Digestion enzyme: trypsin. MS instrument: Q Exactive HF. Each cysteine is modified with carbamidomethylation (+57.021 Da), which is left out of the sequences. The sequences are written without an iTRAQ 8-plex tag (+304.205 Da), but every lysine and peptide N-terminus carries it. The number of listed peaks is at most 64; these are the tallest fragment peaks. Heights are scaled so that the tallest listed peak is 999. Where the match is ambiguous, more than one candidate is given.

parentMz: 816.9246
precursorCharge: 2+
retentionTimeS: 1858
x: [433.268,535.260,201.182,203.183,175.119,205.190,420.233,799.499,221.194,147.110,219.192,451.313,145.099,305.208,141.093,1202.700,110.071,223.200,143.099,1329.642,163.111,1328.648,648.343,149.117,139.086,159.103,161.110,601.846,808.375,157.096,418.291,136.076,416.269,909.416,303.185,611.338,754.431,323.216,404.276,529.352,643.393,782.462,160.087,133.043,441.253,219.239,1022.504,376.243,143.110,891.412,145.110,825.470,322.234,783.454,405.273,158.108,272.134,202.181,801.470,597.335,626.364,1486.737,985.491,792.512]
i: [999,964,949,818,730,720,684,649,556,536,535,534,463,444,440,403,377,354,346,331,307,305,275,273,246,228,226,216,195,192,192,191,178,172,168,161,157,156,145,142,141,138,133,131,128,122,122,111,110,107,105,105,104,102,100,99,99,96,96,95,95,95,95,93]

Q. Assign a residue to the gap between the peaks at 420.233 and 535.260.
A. The observed gap, 115.027, agrees with the residue mass of aspartate (D), 115.027.

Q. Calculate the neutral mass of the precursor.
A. 1631.835 Da, the result of (m/z minus 1.00728) times 2.

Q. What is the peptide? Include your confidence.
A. DDICTLCK
Conf.: 99%

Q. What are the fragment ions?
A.
451.313  y1
611.338  y2
825.470  y4
985.491  y5
420.233  b1
535.260  b2
648.343  b3
808.375  b4
909.416  b5
1022.504  b6
891.412  b5-H2O
133.043  Imm-C(cam)
305.208  whole tag

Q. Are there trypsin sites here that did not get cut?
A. No missed sites.

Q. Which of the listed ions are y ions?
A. y1, y2, y4 and y5.

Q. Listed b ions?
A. b1, b2, b3, b4, b5 and b6.